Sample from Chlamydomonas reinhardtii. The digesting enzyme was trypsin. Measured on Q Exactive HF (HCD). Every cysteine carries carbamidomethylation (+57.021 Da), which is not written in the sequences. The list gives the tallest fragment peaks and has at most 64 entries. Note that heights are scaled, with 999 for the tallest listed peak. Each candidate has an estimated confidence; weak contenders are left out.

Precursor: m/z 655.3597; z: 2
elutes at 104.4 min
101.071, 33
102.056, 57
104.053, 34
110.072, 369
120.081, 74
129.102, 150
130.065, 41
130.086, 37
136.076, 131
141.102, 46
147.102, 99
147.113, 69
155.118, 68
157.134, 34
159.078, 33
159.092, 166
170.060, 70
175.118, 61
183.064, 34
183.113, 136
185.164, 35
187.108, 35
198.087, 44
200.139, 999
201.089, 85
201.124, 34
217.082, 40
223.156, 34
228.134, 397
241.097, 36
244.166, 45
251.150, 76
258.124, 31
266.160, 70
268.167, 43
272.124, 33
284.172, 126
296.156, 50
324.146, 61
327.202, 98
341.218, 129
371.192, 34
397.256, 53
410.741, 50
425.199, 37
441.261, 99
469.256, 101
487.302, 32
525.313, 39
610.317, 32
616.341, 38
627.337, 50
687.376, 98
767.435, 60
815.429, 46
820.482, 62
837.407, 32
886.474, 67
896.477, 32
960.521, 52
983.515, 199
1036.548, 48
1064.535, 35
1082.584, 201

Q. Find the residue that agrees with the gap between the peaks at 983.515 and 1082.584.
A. Subtraction gives 99.069, which matches the residue mass of valine (V) (99.068).

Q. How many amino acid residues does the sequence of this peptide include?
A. The peptide has 11 residues.

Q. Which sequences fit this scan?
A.
1. NIVSELEQLHK (99%)

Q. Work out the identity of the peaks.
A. 101.071 -> imm. Q, 102.056 -> imm. E, 110.072 -> imm. H, 129.102 -> y1-H2O, 130.086 -> y1-NH3, 147.113 -> y1, 187.108 -> internal-VS, 200.139 -> a2, 217.082 -> internal-SE, 223.156 -> internal-LH-CO, 228.134 -> b2, 251.150 -> internal-LH, 266.160 -> y2-H2O, 284.172 -> y2, 327.202 -> b3, 371.192 -> internal-LEQ, 397.256 -> y3, 525.313 -> y4, 767.435 -> y6, 896.477 -> y7, 983.515 -> y8, 1082.584 -> y9

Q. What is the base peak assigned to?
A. m/z 200.139 represents a2, namely the first 2 residues (NI), charge 1+, minus CO.

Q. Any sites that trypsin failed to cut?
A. Zero.